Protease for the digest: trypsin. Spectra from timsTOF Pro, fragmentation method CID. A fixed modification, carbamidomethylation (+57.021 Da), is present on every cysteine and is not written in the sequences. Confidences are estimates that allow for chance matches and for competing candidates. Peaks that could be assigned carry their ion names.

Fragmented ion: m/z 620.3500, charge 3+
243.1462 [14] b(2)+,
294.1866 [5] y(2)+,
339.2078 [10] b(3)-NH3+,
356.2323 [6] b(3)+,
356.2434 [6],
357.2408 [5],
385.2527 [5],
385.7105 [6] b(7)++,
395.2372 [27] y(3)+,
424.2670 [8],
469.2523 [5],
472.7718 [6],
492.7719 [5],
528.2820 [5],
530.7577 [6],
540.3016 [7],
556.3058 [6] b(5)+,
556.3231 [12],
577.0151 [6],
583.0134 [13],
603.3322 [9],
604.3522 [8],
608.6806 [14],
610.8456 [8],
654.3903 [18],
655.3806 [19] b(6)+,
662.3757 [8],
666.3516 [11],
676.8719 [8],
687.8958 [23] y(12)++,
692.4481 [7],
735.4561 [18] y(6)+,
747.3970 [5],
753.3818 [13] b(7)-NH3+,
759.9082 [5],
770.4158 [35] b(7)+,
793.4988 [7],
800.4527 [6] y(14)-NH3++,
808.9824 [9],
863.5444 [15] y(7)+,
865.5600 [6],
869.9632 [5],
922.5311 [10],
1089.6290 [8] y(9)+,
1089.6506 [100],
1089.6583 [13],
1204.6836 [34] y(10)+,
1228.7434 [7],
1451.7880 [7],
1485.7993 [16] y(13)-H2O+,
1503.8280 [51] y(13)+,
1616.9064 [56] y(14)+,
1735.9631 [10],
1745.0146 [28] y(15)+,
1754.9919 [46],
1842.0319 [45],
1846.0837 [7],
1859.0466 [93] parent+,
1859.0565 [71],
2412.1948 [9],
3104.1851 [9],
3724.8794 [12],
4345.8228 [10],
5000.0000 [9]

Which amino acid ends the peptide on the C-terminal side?
Lysine (K).

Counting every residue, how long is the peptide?
Number of residues: 16.

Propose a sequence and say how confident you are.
{"NKIEAVDPEKNLITFK": "99%"}

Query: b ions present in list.
b2, b3, b5, b6 and b7.

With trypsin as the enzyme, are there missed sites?
2, located after K2 and K10.

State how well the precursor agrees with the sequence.
The computed m/z is 620.3473; the error is therefore +4.4 ppm.

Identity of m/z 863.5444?
m/z 863.5444 is identified as y(7)+, representing the last 7 residues (KNLITFK), charge 1+.